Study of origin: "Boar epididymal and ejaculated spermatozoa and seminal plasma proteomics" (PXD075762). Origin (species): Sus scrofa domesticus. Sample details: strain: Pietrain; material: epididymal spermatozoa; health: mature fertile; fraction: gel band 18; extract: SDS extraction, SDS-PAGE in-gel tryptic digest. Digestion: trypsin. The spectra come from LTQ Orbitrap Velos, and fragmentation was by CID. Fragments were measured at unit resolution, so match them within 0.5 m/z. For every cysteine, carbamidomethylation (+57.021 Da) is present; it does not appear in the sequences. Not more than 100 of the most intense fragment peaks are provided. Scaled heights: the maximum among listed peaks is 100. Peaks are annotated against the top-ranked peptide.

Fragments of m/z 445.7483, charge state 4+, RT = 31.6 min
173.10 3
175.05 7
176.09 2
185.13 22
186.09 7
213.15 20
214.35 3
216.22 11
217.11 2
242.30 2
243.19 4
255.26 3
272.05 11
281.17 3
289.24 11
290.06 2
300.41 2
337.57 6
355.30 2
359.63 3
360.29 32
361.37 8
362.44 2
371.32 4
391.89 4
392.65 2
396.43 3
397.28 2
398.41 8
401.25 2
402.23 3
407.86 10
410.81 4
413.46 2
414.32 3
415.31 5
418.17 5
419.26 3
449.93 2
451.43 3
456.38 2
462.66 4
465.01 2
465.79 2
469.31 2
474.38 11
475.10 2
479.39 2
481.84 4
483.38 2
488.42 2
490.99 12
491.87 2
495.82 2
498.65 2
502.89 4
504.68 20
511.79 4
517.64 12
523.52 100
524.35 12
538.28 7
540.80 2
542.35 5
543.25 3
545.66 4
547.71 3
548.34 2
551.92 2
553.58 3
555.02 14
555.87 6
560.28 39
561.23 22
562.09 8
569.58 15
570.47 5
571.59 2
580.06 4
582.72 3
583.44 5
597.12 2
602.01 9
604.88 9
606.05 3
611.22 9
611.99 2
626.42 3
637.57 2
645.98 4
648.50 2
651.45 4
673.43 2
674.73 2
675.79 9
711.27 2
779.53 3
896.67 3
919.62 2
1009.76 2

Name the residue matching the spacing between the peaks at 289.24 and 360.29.
The spacing of 71.05 matches alanine (A), whose residue mass is 71.04.

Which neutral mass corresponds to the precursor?
1778.964 Da, calculated as (m/z − 1.00728) × 4.

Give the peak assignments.
175.05	y1
185.13	a2
213.15	b2
216.22	y4++
289.24	y2
360.29	y3
361.37	y3 isotope
415.31	b4
474.38	b14+++
504.68	b10++
523.52	y15+++
560.28	y5
602.01	b12-H2O++
611.22	b12++
673.43	y6
675.79	b13++

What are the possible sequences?
VLSDAGHKVTVLEAANR
Conf.: near certain, 99%

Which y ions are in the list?
y1, y2, y3, y4, y5, y6 and y15.

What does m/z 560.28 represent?
The identity of the m/z 560.28 peak is y5: the last 5 residues (EAANR), charge 1+.

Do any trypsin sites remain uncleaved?
1: after K8.

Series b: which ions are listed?
b2, b4, b10, b12, b13 and b14.